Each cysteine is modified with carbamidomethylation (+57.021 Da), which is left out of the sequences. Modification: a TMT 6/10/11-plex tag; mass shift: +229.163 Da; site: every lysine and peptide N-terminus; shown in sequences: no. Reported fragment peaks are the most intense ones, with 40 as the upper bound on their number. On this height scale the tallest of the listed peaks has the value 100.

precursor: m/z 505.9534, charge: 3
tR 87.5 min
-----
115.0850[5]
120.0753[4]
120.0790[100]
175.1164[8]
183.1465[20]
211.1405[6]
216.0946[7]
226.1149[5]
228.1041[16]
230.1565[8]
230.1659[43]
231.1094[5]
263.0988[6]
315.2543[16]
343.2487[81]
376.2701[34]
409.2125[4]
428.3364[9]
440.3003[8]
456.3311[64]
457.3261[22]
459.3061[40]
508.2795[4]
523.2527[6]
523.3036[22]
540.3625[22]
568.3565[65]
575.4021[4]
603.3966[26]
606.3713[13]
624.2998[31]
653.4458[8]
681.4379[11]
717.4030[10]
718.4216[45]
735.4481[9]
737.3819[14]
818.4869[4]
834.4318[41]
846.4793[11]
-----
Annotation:
mz,ion
376.27,y1+ +K
523.30,y2+ +M[Oxidation]
343.25,b1+ +L
456.33,b2+ +L
603.40,b3+ +F
718.42,b4+ +D
846.48,b5+ +Q
459.31,y2-CH4SO+
606.37,y3-CH4SO+
315.25,a1+
428.34,a2+
575.40,a3+
818.49,a5+
263.10,FD internal
120.08,immonium F
230.17,tag ion
Matches:
1. LLFDQFM[Oxidation]K, 99%
Chemical formula: C66[13C]8H116N12[15N]2O17S | Precursor mass error: -12.4 ppm | Share of listed intensity explained: 60% | Bonds covered: 7 of 7 | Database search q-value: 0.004 | From protein: Acyl-coenzyme A thioesterase THEM4 (Them4, Q3UUI3) | Protein positions: 50-57 | Species: Mus musculus

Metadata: Taxonomy: Mus musculus. Sample conditions: run type: fraction series; material: striatum; mixed conditions: vehicle + L-dopa and sitagliptin + L-dopa; fraction: fraction 05. Digestion: trypsin. Spectra from Orbitrap Exploris 240, fragmentation method HCD.